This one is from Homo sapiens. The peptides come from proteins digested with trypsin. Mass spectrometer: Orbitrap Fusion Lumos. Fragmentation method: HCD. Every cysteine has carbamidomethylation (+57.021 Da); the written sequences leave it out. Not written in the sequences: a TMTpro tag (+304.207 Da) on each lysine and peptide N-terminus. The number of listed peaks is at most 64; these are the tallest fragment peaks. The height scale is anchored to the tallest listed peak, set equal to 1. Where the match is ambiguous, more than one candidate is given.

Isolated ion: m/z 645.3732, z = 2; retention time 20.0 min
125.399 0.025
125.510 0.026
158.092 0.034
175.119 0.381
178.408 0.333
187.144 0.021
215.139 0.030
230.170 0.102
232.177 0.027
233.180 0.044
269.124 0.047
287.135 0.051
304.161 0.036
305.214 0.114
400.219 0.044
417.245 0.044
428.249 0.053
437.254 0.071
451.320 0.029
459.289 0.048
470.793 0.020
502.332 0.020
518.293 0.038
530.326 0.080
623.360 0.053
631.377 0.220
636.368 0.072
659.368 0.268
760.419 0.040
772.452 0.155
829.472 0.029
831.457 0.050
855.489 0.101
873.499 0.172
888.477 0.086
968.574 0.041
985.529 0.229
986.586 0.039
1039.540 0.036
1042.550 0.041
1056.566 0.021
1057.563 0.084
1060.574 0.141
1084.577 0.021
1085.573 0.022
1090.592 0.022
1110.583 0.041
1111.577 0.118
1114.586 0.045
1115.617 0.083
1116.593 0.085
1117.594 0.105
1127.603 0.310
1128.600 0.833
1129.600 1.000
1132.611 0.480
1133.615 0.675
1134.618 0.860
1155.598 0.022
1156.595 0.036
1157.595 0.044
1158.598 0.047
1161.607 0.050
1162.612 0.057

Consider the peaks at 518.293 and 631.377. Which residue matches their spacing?
Observed 113.084, residue mass 113.084, matched to leucine or isoleucine (L/I).

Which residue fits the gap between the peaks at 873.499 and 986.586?
The separation is 113.087, consistent with leucine or isoleucine (L/I) at residue mass 113.084.

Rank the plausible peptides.
PGAELTLER
Probability: 0.99

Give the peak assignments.
y1 175.119
b4 659.368
y5 631.377
b6 873.499
b5 772.452
tag ion 305.214
b6-H2O 855.489
y8 888.477
b8 1115.617
b3 530.326
precursor-H2O++ 636.368
y2-NH3 287.135
y7 831.457
b2 459.289
y3-NH3 400.219
y3 417.245
b7-H2O 968.574
y6 760.419
b7 986.586
y4 518.293
y2 304.161
y1-NH3 158.092
a3 502.332

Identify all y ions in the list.
y1, y2, y3, y4, y5, y6, y7 and y8.

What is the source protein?
Valine--tRNA ligase, mitochondrial (VARS2, Q5ST30), residues 570 to 578.